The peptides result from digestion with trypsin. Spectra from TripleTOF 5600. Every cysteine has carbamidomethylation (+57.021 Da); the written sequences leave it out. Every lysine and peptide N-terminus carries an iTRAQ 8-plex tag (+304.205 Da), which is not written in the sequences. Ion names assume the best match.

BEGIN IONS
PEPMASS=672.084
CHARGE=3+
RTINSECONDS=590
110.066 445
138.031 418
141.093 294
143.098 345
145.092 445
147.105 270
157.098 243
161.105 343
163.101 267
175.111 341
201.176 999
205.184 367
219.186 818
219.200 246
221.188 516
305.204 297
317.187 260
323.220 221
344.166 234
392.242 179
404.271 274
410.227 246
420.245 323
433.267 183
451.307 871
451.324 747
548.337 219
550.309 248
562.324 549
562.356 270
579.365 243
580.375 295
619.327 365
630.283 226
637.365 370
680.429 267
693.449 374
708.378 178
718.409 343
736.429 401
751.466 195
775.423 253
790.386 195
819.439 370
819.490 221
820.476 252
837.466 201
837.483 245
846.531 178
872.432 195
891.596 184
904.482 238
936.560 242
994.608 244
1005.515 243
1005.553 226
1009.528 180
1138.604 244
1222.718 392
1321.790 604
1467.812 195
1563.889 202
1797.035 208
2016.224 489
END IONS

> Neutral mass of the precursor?
The m/z less the proton mass (1.00728), all multiplied by 3, is 2013.230 Da.

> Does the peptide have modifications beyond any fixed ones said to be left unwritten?
No, none to report.

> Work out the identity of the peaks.
451.32,y1+
562.32,b4++
562.36,y2-H2O+
693.45,y3+
891.60,y5+
994.61,b3+
1222.72,b5+
1321.79,b6+
1563.89,b8+

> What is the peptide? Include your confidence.
* EKQEVVIEK [98%]

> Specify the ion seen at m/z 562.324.
The signal at m/z 562.324 corresponds to b4++, namely the first 4 residues (EKQE), charge 2+.

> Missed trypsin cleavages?
The enzyme failed to cut after K2, giving a count of 1.